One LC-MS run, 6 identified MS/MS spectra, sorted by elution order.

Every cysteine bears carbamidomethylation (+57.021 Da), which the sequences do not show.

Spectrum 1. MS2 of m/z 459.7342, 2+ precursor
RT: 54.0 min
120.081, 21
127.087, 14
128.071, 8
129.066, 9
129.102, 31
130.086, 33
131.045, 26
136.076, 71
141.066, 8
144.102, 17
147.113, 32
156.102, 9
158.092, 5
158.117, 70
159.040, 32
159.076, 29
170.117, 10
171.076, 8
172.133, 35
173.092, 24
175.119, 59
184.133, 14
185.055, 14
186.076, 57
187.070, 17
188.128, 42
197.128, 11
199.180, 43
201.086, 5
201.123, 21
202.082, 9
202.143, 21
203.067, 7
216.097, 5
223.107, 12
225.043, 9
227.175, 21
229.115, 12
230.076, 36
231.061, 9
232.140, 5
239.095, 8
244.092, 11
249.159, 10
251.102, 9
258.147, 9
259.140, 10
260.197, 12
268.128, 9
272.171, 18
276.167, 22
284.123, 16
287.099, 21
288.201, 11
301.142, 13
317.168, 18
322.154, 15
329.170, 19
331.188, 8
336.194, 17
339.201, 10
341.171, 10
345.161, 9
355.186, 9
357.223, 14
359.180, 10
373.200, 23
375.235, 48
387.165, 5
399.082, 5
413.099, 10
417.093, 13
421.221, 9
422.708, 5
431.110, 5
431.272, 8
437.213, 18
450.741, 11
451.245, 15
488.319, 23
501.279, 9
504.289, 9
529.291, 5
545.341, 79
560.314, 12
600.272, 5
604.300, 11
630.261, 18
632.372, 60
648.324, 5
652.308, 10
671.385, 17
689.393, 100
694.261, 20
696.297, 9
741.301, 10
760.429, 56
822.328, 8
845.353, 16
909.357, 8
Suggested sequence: [Carbamyl]-DAGSGLVTR 0.99
Share of listed intensity explained: 34%
Protein: Chitobiosyldiphosphodolichol beta-mannosyltransferase (ALG1, Q9BT22)
Residues: 264-272
Order not shown by the fragments: none
Fragment assignments: 131.05: a1+, 158.09: y1-NH3+, 159.04: b1+, 175.12: y1+, 202.08: a2+, 216.10: int. AGS, 230.08: b2+, 258.15: int. SGL, 259.14: y2-NH3+, 276.17: y2+, 287.10: b3+, 336.19: y7-H2O++, 357.22: y3-H2O+, 375.24: y3+, 488.32: y4+, 545.34: y5+, 632.37: y6+, 671.39: y7-H2O+, 689.39: y7+, 760.43: y8+

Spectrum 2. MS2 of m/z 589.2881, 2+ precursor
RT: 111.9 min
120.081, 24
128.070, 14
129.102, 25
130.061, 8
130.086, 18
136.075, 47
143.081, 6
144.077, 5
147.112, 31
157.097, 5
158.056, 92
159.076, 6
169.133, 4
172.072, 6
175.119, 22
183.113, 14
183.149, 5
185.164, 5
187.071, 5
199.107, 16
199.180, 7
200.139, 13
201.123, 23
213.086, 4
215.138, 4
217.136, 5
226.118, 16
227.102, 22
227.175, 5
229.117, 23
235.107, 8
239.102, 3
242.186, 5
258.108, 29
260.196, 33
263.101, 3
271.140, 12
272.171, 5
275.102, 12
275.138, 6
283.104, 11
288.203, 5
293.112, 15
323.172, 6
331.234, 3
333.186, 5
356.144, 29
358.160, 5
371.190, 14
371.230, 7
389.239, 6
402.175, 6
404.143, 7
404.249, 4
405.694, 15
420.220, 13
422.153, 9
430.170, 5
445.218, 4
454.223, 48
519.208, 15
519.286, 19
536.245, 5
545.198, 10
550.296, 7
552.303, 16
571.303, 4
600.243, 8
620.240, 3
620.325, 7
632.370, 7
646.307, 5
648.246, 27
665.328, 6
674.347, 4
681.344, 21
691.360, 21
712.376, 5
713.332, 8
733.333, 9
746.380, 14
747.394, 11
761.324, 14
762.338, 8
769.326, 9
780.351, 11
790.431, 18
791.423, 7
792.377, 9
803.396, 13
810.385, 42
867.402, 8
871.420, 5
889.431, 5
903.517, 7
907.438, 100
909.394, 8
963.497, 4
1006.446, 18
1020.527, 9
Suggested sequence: [Carbamyl]-NLPEEYELK 0.99
Share of listed intensity explained: 48%
Protein: DNA mismatch repair protein Msh6 (MSH6, P52701)
Residues: 989-997
Order not shown by the fragments: none
Fragment assignments: 129.10: y1-H2O+, 130.06: a1+, 130.09: y1-NH3+, 136.08: Y immonium, 147.11: y1+, 158.06: b1+, 242.19: y2-H2O+, 260.20: y2+, 271.14: b2+, 356.14: int. PEE, 371.23: y3-H2O+, 389.24: y3+, 404.14: int. EEY-H2O, 405.69: y6++, 422.15: int. EEY, 445.22: y7-H2O++, 454.22: y7++, 519.21: int. PEEY, 552.30: y4+, 648.25: int. PEEYE, 681.34: y5+, 792.38: y6-H2O+, 810.39: y6+, 889.43: y7-H2O+, 907.44: y7+, 1020.53: y8+

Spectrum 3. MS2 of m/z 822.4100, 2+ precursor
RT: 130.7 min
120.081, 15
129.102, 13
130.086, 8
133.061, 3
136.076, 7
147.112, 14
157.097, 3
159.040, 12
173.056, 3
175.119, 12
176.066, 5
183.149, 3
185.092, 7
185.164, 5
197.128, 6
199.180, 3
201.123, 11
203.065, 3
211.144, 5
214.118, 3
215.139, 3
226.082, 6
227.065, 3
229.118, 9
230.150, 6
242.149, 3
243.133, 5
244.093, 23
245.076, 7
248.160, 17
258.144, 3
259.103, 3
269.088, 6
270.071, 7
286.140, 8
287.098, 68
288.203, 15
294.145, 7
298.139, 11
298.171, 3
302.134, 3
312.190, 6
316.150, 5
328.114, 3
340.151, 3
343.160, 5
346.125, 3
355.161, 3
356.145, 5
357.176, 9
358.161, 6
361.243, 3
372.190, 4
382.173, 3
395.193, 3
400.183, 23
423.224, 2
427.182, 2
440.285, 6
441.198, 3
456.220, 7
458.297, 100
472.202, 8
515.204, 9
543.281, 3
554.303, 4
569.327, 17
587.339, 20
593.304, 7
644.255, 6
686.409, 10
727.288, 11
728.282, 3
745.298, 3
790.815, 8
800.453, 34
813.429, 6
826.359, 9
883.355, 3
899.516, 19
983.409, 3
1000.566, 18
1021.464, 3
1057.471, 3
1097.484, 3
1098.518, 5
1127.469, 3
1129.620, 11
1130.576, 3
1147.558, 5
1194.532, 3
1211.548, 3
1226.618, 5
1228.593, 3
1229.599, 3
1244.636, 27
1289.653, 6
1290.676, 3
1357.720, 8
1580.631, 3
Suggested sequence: [Carbamyl]-DQLDETVNVEPLTK 0.99
Share of listed intensity explained: 67%
Protein: Dynactin subunit 1 (DCTN1, Q14203)
Residues: 709-722
Order not shown by the fragments: none
Fragment assignments: 129.10: y1-H2O+, 130.09: y1-NH3+, 147.11: y1+, 159.04: b1+, 183.15: int. PL-CO, 197.13: int. LT-H2O, 201.12: int. TV, 211.14: int. PL, 214.12: int. VN, 215.14: int. LT, 227.07: int. DE-H2O, 229.12: int. LD, 230.15: y2-H2O+, 242.15: int. QL, 245.08: int. DE, 248.16: y2+, 259.10: a2+, 269.09: b2-H2O+, 270.07: b2-NH3+, 287.10: b2+, 312.19: int. PLT, 328.11: int. DET-H2O, 340.15: int. LDE-H2O, 343.16: int. NVE, 346.13: int. DET, 357.18: int. QLD, 358.16: int. LDE, 361.24: y3+, 372.19: a3+, 382.17: b3-H2O+, 400.18: b3+, 440.29: y4-H2O+, 458.30: y4+, 515.20: b4+, 569.33: y5-H2O+, 587.34: y5+, 644.26: b5+, 686.41: y6+, 727.29: b6-H2O+, 745.30: b6+, 800.45: y7+, 826.36: b7-H2O+, 899.52: y8+, 1000.57: y9+, 1057.47: b9+, 1226.62: y11-H2O+, 1244.64: y11+, 1357.72: y12+

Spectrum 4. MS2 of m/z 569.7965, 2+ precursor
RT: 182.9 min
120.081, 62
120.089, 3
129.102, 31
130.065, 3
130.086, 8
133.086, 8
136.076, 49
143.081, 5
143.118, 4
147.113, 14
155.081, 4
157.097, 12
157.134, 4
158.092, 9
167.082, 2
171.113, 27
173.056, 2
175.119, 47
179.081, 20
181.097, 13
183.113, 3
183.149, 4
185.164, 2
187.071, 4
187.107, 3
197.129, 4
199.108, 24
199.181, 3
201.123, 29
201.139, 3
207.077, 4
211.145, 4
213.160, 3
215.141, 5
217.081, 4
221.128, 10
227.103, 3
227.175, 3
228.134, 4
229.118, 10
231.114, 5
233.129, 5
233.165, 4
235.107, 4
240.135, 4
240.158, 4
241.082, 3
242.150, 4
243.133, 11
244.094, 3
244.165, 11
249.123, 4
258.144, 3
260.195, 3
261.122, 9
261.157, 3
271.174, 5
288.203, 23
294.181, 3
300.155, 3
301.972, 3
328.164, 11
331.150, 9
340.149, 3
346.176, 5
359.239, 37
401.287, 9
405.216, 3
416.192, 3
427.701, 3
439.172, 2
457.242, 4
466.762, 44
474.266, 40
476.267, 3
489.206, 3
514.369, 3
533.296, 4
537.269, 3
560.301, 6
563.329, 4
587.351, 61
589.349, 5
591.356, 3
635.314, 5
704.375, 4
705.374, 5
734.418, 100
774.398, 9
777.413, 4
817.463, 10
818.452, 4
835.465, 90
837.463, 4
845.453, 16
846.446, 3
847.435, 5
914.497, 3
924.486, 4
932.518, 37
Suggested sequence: [Carbamyl]-YPTFIDALR 0.99
Share of listed intensity explained: 70%
Protein: Pescadillo homolog (PES1, O00541)
Residues: 124-132
Order not shown by the fragments: none
Fragment assignments: 120.08: F immonium, 136.08: Y immonium, 158.09: y1-NH3+, 171.11: int. PT-CO, 175.12: y1+, 179.08: a1+, 181.10: int. PT-H2O, 187.07: int. DA, 199.11: int. PT, 201.12: int. ID-CO, 207.08: b1+, 221.13: int. TF-CO, 229.12: int. ID, 231.11: int. TF-H2O, 233.17: int. FI-CO, 249.12: int. TF, 261.16: int. FI, 271.17: y2-NH3+, 288.20: y2+, 294.18: y5++, 300.16: int. IDA, 328.16: int. PTF-H2O, 346.18: int. PTF, 359.24: y3+, 457.24: y4-NH3+, 466.76: y8++, 474.27: y4+, 587.35: y5+, 734.42: y6+, 817.46: y7-H2O+, 835.47: y7+, 932.52: y8+

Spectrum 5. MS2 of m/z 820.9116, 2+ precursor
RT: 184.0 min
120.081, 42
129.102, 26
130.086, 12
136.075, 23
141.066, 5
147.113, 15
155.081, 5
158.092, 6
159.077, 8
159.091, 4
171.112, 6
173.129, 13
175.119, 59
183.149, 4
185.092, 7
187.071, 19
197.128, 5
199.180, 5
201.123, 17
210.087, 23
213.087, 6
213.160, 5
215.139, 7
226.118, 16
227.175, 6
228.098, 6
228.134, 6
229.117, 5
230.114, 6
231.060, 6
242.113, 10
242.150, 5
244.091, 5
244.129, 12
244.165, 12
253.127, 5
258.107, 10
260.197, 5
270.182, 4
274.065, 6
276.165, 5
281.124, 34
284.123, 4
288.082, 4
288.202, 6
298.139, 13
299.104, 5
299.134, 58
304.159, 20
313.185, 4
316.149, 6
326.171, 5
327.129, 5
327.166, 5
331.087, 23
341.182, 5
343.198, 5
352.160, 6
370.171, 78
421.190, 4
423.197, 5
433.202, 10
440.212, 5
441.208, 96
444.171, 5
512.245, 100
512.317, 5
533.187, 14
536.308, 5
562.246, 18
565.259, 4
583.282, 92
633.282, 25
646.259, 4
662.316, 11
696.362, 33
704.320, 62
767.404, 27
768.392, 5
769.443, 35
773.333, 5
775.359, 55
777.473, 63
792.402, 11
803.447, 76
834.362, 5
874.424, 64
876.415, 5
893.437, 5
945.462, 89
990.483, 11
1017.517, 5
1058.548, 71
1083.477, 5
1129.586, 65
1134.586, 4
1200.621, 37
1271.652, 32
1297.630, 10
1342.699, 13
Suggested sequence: [Carbamyl]-PSAAAAAIAVAAAEEER 0.99
Share of listed intensity explained: 63%
Protein: U3 small nucleolar RNA-associated protein 18 homolog (UTP18, Q9Y5J1)
Residues: 54-70
Order not shown by the fragments: none
Fragment assignments: 141.07: b1+, 158.09: y1-NH3+, 159.08: int. SA, 171.11: int. AV, 175.12: y1+, 210.09: b2-H2O+, 228.10: b2+, 230.11: int. SAA, 242.15: int. AVA, 281.12: b3-H2O+, 299.13: b3+, 304.16: y2+, 313.19: int. AVAA, 352.16: b4-H2O+, 370.17: b4+, 423.20: b5-H2O+, 433.20: y3+, 441.21: b5+, 512.25: b6+, 562.25: y4+, 583.28: b7+, 633.28: y5+, 696.36: b8+, 704.32: y6+, 767.40: b9+, 775.36: y7+, 874.42: y8+, 945.46: y9+, 1058.55: y10+, 1129.59: y11+, 1200.62: y12+, 1271.65: y13+, 1342.70: y14+

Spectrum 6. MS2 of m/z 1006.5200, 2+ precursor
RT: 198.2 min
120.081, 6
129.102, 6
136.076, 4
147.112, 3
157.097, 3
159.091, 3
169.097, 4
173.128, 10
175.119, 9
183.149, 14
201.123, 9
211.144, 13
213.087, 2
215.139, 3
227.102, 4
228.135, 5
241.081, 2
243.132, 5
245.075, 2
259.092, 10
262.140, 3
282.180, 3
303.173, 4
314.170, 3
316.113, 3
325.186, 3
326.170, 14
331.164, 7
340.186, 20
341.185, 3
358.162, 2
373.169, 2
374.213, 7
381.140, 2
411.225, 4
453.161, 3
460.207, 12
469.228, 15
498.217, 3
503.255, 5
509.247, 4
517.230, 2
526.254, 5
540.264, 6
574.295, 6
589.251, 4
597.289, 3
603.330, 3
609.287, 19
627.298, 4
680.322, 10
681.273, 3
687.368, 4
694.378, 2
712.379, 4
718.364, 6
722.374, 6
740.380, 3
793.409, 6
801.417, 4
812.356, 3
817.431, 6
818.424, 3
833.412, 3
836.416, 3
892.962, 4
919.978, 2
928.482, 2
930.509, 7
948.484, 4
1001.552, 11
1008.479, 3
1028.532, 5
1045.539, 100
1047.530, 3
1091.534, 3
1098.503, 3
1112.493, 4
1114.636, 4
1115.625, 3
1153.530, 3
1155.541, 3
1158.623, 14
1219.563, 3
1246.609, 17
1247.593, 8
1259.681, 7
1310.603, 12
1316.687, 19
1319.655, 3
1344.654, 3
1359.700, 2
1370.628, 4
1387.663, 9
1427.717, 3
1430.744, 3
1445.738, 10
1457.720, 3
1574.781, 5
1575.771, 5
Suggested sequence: [Carbamyl]-IAPLEEGTLPFNLAEAQR 0.99
Share of listed intensity explained: 46%
Protein: Electrogenic aspartate/glutamate antiporter SLC25A13, mitochondrial (SLC25A13, Q9UJS0)
Residues: 293-310
Order not shown by the fragments: none
Fragment assignments: 120.08: F immonium, 129.10: a1+, 157.10: b1+, 175.12: y1+, 228.14: b2+, 282.18: int. APL, 303.17: y2+, 314.17: int. LAE, 316.11: int. EEG, 325.19: b3+, 340.19: int. PLE, 374.21: y3+, 411.23: int. APLE, 469.23: int. PLEE, 503.26: y4+, 574.30: y5+, 627.30: int. PLEEGT, 687.37: y6+, 801.42: y7+, 836.42: b8-H2O+, 892.96: y16++, 919.98: y17-NH3++, 928.48: y17++, 948.48: y8+, 1028.53: y9-NH3+, 1045.54: y9+, 1158.62: y10+, 1259.68: y11+, 1316.69: y12+, 1427.72: y13-H2O+, 1445.74: y13+, 1574.78: y14+, 1575.77: y14+ iso1

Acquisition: Taxon: Homo sapiens. Experimental condition: run type: fraction series; strain: HEK293; material: cells; dose: 250 µg peptide; fraction: 01. The proteins were cleaved with trypsin. Fragmentation = HCD.